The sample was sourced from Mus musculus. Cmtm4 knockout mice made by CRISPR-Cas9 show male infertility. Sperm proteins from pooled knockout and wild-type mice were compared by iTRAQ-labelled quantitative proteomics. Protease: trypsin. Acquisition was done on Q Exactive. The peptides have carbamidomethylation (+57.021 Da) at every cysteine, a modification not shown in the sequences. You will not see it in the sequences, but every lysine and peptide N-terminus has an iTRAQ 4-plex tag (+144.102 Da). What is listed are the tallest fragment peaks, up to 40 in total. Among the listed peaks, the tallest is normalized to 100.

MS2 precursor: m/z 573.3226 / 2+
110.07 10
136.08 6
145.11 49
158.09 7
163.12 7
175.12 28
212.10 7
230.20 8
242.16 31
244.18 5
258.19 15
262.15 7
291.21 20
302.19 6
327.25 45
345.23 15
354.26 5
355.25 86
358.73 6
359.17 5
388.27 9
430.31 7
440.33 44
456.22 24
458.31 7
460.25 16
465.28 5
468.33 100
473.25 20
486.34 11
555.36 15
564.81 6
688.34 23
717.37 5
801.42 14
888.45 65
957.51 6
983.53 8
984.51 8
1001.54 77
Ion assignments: 175.12 [y1] | 262.15 [y2] | 473.25 [y4] | 688.34 [y6] | 801.42 [y7] | 888.45 [y8] | 258.19 [b1] | 345.23 [b2] | 458.31 [b3] | 158.09 [y1-NH3] | 359.17 [y3-NH3] | 456.22 [y4-NH3] | 230.20 [a1] | 430.31 [a3] | 564.81 [precursor-NH3^2+] | 145.11 [cleaved tag]
What it could be:
1) LSINTPNSR | high
Mods: only the fixed ones
Mass error: -1.4 ppm
Matched intensity: 36%
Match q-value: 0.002
Protein's organism: Mus musculus
Stretches of unproven order: N4-T5, P6-N7